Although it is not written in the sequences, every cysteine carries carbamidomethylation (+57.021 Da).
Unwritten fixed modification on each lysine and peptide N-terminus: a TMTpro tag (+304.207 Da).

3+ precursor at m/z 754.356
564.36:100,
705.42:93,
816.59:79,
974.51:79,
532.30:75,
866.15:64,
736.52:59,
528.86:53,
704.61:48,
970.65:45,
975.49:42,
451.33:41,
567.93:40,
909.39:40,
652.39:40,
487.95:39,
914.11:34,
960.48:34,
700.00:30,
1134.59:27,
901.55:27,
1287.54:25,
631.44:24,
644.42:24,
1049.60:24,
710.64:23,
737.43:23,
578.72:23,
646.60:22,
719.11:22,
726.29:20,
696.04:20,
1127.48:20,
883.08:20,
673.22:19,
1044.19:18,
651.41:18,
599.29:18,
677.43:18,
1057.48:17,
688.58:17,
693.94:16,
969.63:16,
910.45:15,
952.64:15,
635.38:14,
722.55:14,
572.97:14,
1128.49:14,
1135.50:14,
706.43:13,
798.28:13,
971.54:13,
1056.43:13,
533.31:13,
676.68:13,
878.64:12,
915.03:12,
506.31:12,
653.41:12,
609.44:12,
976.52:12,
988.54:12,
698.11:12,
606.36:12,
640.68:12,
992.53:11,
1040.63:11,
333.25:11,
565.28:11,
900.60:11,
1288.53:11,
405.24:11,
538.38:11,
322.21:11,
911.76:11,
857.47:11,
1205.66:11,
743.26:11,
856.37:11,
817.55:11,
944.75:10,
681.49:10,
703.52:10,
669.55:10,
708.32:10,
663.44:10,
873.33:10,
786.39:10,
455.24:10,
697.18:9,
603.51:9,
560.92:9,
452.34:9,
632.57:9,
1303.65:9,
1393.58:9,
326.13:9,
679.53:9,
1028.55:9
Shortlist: {"ACDEEFACPELEALFR": "90%"}
Mods: only the fixed ones | Explained intensity: 27% | Bond coverage: 10 of 15 | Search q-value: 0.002 | Protein: Adenylate cyclase type 1 (ADCY1, Q08828) | Location: 35-50 | Taxon: Homo sapiens | Precursor neutral mass: 2260.046 Da | Order not shown by the fragments: A1-D3, P9-L11
Peak labels: 322.21: y2, 506.31: y4, 635.38: y5, 974.51: y8, 487.95: y8++, 1134.59: y9, 567.93: y9++, 1205.66: y10, 603.51: y10++, 651.41: b3, 909.39: b5, 1056.43: b6, 1127.48: b7, 1287.54: b8, 644.42: b8++, 878.64: b12++, 914.11: b13++, 970.65: b14++, 1044.19: b15++, 910.45: b5 isotope, 975.49: y8 isotope, 1128.49: b7 isotope, 1135.50: y9 isotope, 1288.53: b8 isotope

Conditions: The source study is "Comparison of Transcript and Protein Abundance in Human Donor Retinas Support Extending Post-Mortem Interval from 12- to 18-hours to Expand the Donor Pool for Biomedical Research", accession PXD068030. The sample material stems from Homo sapiens. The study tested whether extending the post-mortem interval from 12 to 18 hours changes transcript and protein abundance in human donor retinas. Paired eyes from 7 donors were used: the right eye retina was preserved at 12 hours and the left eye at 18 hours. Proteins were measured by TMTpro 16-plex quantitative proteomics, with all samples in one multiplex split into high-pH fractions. Experimental condition: material: retina (macular punch inferior to fovea); mixed in multiplex: post-mortem interval 12 h and 18 h, 7 donors; fraction: high pH fraction 22% acetonitrile. Digest: trypsin. Spectra were acquired by CID fragmentation; the instrument was Orbitrap Eclipse. The fragment scans are low resolution (about ±0.5 m/z).